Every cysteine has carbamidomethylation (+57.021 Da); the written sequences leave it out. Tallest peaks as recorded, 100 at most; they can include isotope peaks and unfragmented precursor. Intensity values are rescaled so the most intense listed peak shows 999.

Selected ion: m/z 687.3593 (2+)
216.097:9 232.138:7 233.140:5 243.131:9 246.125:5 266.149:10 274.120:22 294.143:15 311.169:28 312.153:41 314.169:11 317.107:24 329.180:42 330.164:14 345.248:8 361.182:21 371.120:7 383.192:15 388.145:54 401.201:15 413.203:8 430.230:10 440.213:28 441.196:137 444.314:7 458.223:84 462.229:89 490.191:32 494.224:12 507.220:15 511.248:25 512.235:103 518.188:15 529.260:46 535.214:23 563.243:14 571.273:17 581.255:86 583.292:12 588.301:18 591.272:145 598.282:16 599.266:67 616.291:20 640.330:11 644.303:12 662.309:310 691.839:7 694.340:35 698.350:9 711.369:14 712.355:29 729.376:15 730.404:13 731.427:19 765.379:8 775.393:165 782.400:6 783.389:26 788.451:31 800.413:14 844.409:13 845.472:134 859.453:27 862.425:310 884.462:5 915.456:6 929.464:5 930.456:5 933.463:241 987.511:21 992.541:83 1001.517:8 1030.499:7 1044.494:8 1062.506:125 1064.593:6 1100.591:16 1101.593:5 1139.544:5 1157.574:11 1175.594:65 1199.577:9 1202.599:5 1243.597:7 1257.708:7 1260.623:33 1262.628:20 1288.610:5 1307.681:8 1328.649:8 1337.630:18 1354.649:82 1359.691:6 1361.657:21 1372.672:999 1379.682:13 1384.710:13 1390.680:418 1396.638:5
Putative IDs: {"LCLQEQDAAVVK": "probable, 90%"}
Mods: only the fixed ones
Elemental formula: C58H100N16O20S
Calculated mass: 1372.7021 Da
Intensity explained: 4%
Bond coverage: 6 of 11
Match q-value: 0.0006
From protein: Mitotic spindle assembly checkpoint protein MAD1 (Mad1l1, Q9WTX8)
Residues: 232-243
Taxon: Mus musculus
Precursor neutral mass: 1372.704 Da
Explained peaks: 246.125: a2, 274.120: b2, 345.248: y3, 430.230: y8 2+, 644.303: b5, 730.404: y7, 859.453: y8, 987.511: y9, 1100.591: y10, 1101.593: y10 isotope, 1243.597: y11-NH3, 1260.623: y11

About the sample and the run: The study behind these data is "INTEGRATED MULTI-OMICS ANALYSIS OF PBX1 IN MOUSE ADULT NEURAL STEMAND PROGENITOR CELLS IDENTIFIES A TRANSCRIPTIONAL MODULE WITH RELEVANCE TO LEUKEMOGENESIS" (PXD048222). The analysed material came from Mus musculus. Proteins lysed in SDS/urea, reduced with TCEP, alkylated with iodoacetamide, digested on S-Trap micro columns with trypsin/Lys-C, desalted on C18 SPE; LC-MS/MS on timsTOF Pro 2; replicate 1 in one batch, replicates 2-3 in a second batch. Peptides were generated by digestion with trypsin. For these measurements the instrument was timsTOF Pro 2. Fragment peaks have been charge-reduced to 1+ wherever their charge could be determined.